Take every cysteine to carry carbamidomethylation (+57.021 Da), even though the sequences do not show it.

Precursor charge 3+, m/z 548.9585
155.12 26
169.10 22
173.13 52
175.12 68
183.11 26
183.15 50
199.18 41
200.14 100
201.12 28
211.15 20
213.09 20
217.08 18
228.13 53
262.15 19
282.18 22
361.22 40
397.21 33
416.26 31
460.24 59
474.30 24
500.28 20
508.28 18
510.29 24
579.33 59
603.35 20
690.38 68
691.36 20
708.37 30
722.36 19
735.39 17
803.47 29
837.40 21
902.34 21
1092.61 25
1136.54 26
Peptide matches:
#1 NIPLADLAEEAFVSR | 0.99
Modified residues: none | Formula: C73H117N19O24 | Error: +1.1 ppm | Matched intensity: 39% | From protein: LysR-type transcriptional regulator (cbbR3, Q1LF46) | Neutral mass: 1643.854 Da
Fragment ions:
175.12: y1
200.14: a2
228.13: b2
262.15: y2
282.18: int. PLA
361.22: y3
508.28: y4
510.29: int. PLADL
579.33: y5
708.37: y6
837.40: y7

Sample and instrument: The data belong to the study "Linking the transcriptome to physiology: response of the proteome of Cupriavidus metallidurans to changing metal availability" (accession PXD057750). Sample source (organism): Cupriavidus metallidurans CH34. Sample details: medium: Tris-buffered mineral salt medium with sodium gluconate. Proteins were digested with trypsin. The peptide ions were fragmented by HCD; the mass spectrometer was Orbitrap Exploris 480.